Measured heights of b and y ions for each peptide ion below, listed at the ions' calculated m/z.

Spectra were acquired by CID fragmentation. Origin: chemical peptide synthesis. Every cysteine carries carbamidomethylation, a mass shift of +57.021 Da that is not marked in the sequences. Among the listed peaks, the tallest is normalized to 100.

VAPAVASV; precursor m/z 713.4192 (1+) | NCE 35
Mz=205.118, rel_int=1, annotation=y2
Mz=268.166, rel_int=6, annotation=b3
Mz=276.155, rel_int=1, annotation=y3
Mz=339.203, rel_int=14, annotation=b4
Mz=375.224, rel_int=2, annotation=y4
Mz=438.271, rel_int=28, annotation=b5
Mz=446.261, rel_int=1, annotation=y5
Mz=509.308, rel_int=48, annotation=b6
Mz=543.314, rel_int=100, annotation=y6
Mz=596.340, rel_int=30, annotation=b7
Mz=614.351, rel_int=1, annotation=y7

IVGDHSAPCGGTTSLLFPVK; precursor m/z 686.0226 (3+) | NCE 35
Mz=213.160, rel_int=6, annotation=b2
Mz=246.181, rel_int=3, annotation=y2
Mz=270.181, rel_int=1, annotation=b3
Mz=302.197, rel_int=1, annotation=y5++
Mz=305.153, rel_int=1, annotation=b6++
Mz=340.672, rel_int=6, annotation=b7++
Mz=343.234, rel_int=51, annotation=y3
Mz=385.208, rel_int=14, annotation=b4
Mz=389.198, rel_int=3, annotation=b8++
Mz=402.255, rel_int=2, annotation=y7++
Mz=452.779, rel_int=12, annotation=y8++
Mz=469.213, rel_int=13, annotation=b9++
Mz=490.302, rel_int=100, annotation=y4
Mz=497.724, rel_int=8, annotation=b10++
Mz=503.303, rel_int=7, annotation=y9++
Mz=522.267, rel_int=9, annotation=b5
Mz=526.235, rel_int=19, annotation=b11++
Mz=560.324, rel_int=9, annotation=y11++
Mz=576.759, rel_int=58, annotation=b12++
Mz=603.386, rel_int=55, annotation=y5
Mz=609.299, rel_int=26, annotation=b6
Mz=627.283, rel_int=40, annotation=b13++
Mz=640.339, rel_int=14, annotation=y12++
Mz=670.799, rel_int=39, annotation=b14++
Mz=680.336, rel_int=7, annotation=b7
Mz=716.471, rel_int=43, annotation=y6
Mz=724.384, rel_int=8, annotation=y14++
Mz=777.389, rel_int=8, annotation=b8
Mz=803.503, rel_int=57, annotation=y7
Mz=836.430, rel_int=92, annotation=y16++
Mz=893.943, rel_int=12, annotation=y17++
Mz=904.550, rel_int=47, annotation=y8
Mz=905.943, rel_int=21, annotation=b18++
Mz=922.454, rel_int=59, annotation=y18++
Mz=937.420, rel_int=9, annotation=b9
Mz=971.988, rel_int=4, annotation=y19++
Mz=994.441, rel_int=6, annotation=b10
Mz=1005.598, rel_int=7, annotation=y9
Mz=1051.463, rel_int=6, annotation=b11
Mz=1062.619, rel_int=5, annotation=y10
Mz=1119.641, rel_int=14, annotation=y11
Mz=1152.510, rel_int=6, annotation=b12
Mz=1253.558, rel_int=2, annotation=b13
Mz=1279.672, rel_int=1, annotation=y12
Mz=1566.758, rel_int=1, annotation=b16

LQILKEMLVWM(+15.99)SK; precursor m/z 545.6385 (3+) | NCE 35
Mz=191.094, rel_int=1, annotation=y3++
Mz=234.145, rel_int=3, annotation=y2
Mz=242.150, rel_int=16, annotation=b2
Mz=284.133, rel_int=3, annotation=y4++
Mz=333.668, rel_int=11, annotation=y5++
Mz=355.234, rel_int=9, annotation=b3
Mz=363.231, rel_int=2, annotation=b6++
Mz=381.180, rel_int=9, annotation=y3
Mz=428.752, rel_int=6, annotation=b7++
Mz=455.730, rel_int=21, annotation=y7++
Mz=468.318, rel_int=17, annotation=b4
Mz=485.294, rel_int=13, annotation=b8++
Mz=520.251, rel_int=4, annotation=y8++
Mz=534.828, rel_int=19, annotation=b9++
Mz=567.260, rel_int=40, annotation=y4
Mz=584.299, rel_int=4, annotation=y9++
Mz=596.413, rel_int=3, annotation=b5
Mz=627.868, rel_int=1, annotation=b10++
Mz=640.841, rel_int=11, annotation=y10++
Mz=666.328, rel_int=33, annotation=y5
Mz=697.383, rel_int=100, annotation=y11++
Mz=701.385, rel_int=4, annotation=b11++
Mz=725.456, rel_int=7, annotation=b6
Mz=744.901, rel_int=2, annotation=b12++
Mz=761.412, rel_int=10, annotation=y12++
Mz=779.412, rel_int=8, annotation=y6
Mz=856.496, rel_int=7, annotation=b7
Mz=910.453, rel_int=1, annotation=y7
Mz=969.580, rel_int=11, annotation=b8
Mz=1039.495, rel_int=1, annotation=y8
Mz=1068.649, rel_int=2, annotation=b9

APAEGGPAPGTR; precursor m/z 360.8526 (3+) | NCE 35
Mz=169.097, rel_int=1, annotation=b2
Mz=175.119, rel_int=4, annotation=y1
Mz=215.624, rel_int=100, annotation=y4++
Mz=240.134, rel_int=1, annotation=b3
Mz=251.143, rel_int=1, annotation=y5++
Mz=299.669, rel_int=2, annotation=y6++
Mz=328.180, rel_int=1, annotation=y7++
Mz=333.188, rel_int=8, annotation=y3
Mz=356.690, rel_int=1, annotation=y8++
Mz=421.212, rel_int=1, annotation=y9++
Mz=426.198, rel_int=1, annotation=b5
Mz=430.241, rel_int=73, annotation=y4
Mz=483.220, rel_int=12, annotation=b6
Mz=501.278, rel_int=2, annotation=y5
Mz=505.257, rel_int=1, annotation=y11++
Mz=580.273, rel_int=2, annotation=b7
Mz=598.331, rel_int=1, annotation=y6
Mz=651.310, rel_int=56, annotation=b8

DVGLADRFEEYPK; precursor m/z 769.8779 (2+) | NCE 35
Mz=215.103, rel_int=1, annotation=b2
Mz=244.166, rel_int=14, annotation=y2
Mz=272.124, rel_int=3, annotation=b3
Mz=364.190, rel_int=1, annotation=b7++
Mz=385.208, rel_int=2, annotation=b4
Mz=407.229, rel_int=19, annotation=y3
Mz=456.245, rel_int=1, annotation=b5
Mz=484.745, rel_int=3, annotation=y7++
Mz=502.246, rel_int=1, annotation=b9++
Mz=536.271, rel_int=10, annotation=y4
Mz=542.259, rel_int=1, annotation=y8++
Mz=566.767, rel_int=1, annotation=b10++
Mz=571.272, rel_int=2, annotation=b6
Mz=577.777, rel_int=1, annotation=y9++
Mz=634.320, rel_int=2, annotation=y10++
Mz=648.299, rel_int=1, annotation=b11++
Mz=662.830, rel_int=8, annotation=y11++
Mz=665.314, rel_int=2, annotation=y5
Mz=696.825, rel_int=1, annotation=b12++
Mz=712.364, rel_int=100, annotation=y12++
Mz=727.373, rel_int=3, annotation=b7
Mz=812.383, rel_int=3, annotation=y6
Mz=874.442, rel_int=2, annotation=b8
Mz=968.484, rel_int=19, annotation=y7
Mz=1003.484, rel_int=23, annotation=b9
Mz=1083.510, rel_int=3, annotation=y8
Mz=1132.527, rel_int=49, annotation=b10
Mz=1154.548, rel_int=6, annotation=y9
Mz=1267.632, rel_int=6, annotation=y10
Mz=1295.590, rel_int=74, annotation=b11
Mz=1324.653, rel_int=3, annotation=y11
Mz=1392.643, rel_int=1, annotation=b12
Mz=1423.722, rel_int=1, annotation=y12